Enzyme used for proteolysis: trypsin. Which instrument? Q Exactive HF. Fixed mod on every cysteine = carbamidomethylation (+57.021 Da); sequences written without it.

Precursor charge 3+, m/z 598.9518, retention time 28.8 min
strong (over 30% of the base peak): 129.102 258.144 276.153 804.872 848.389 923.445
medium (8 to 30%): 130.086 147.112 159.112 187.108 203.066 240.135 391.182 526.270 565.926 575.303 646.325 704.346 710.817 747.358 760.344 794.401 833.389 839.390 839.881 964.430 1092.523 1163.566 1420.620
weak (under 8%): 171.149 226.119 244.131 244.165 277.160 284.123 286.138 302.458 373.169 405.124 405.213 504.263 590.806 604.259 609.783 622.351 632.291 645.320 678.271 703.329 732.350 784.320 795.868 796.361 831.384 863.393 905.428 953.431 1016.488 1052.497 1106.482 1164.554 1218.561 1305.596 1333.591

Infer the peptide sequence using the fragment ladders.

The neutral mass of the precursor (m/z 598.9518, 3+) is 1793.834 Da.

y series, reading in from the C-terminus, initial value water plus a proton (19.018):
y1 147.112: +128.094 = K
y2 276.153: +129.041 = E
y3 391.182: +115.029 = D
y4 504.263: +113.081 = L/I
y5 575.303: +71.040 = A
y6 704.346: +129.043 = E
y7 833.389: +129.043 = E
y8 964.430: +131.041 = M
y9 1092.523: +128.093 = K
y10 1163.566: +71.043 = A
Taking the last y ion from MH+ leaves 631.27 = an unresolved gap

Reading the b ions from the N-terminus, with a proton (1.007) as the start:
b2 187.108: +186.101 = perhaps S + V (order unknown)
b? 632.291: +445.183 = an unresolved gap
b? 703.329: +71.038 = A

Combined: <186.101><445.183>AKMEEALDEK. These steps give only the mass of each gap. Leu and Ile weigh the same, so both are written L.

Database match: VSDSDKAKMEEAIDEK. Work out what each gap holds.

186.101 = VS (calculated 186.100)
445.183 = DSDK (calculated 445.181)
Calculated mass 1793.835 Da; observed 1793.834 Da.

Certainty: almost certain
Assigned peaks:
* 129.10 = y1-H2O
* 130.09 = y1-NH3
* 147.11 = y1
* 159.11 = a2
* 187.11 = b2
* 203.07 = SD internal
* 244.13 = DK internal
* 258.14 = y2-H2O
* 276.15 = y2
* 284.12 = b3-H2O
* 373.17 = y3-H2O
* 391.18 = y3
* 405.12 = SDSD internal
* 504.26 = y4
* 565.93 = y15(3+)
* 575.30 = y5
* 632.29 = b6
* 646.33 = y11(2+)
* 703.33 = b7
* 704.35 = y6
* 747.36 = y13(2+)
* 760.34 = b14(2+)
* 795.87 = y14-H2O(2+)
* 796.36 = y14-NH3(2+)
* 804.87 = y14(2+)
* 833.39 = y7
* 839.39 = y15-H2O(2+)
* 839.88 = y15-NH3(2+)
* 848.39 = y15(2+)
* 964.43 = y8
* 1092.52 = y9
* 1163.57 = y10
Further peaks fit a co-eluting peptide: FKEGDYAAAVK/2 at m/z 599.81, with b3 405.21, y6 622.35, y8 794.40, y9 923.45, b9 953.43, b10 1052.50